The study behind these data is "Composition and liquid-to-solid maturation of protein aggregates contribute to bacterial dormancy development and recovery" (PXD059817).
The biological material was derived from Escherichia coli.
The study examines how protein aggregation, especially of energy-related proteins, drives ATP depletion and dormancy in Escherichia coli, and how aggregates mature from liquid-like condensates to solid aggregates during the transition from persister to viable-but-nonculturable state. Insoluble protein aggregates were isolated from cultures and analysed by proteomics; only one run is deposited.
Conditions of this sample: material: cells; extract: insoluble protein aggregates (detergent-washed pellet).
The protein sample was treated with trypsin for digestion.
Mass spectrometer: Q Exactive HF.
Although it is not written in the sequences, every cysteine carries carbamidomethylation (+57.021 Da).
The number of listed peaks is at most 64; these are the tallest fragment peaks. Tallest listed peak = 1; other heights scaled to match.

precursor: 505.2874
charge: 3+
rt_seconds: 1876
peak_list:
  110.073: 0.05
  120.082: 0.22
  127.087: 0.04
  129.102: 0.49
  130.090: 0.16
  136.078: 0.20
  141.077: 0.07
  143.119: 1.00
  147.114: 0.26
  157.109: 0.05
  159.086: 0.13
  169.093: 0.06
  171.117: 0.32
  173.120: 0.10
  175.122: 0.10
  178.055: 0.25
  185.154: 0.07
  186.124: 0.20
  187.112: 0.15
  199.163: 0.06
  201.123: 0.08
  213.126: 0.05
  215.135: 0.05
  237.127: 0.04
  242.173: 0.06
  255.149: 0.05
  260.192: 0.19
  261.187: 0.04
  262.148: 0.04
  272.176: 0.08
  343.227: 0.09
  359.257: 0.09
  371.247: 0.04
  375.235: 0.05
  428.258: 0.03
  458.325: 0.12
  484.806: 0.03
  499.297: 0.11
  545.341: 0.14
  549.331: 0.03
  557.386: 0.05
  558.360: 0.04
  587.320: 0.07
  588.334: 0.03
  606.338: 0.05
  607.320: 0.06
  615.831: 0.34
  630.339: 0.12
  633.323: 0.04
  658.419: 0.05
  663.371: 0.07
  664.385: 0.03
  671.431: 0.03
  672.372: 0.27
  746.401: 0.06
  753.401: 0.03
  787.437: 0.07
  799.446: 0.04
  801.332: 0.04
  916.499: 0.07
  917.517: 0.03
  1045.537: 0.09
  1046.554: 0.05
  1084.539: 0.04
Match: GLIGKEEDDVVVIK
Match confidence: almost certain
Modified residues: none; Elemental formula: C67H116N16O23; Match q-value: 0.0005; From protein: Transcription elongation factor GreA (greA, P0A6W7); Protein positions: 129-142; Taxon: Escherichia coli; Measured neutral mass: 1512.840 Da
Fragment annotation:
m/z 143.119: a2
m/z 129.102: y1-H2O
m/z 615.831: y11 2+
m/z 672.372: y12 2+
m/z 147.114: y1
m/z 260.192: y2
m/z 458.325: y4
m/z 1045.537: y9
m/z 587.320: y10 2+
m/z 663.371: y12-H2O 2+
m/z 916.499: y8
m/z 607.320: y11-NH3 2+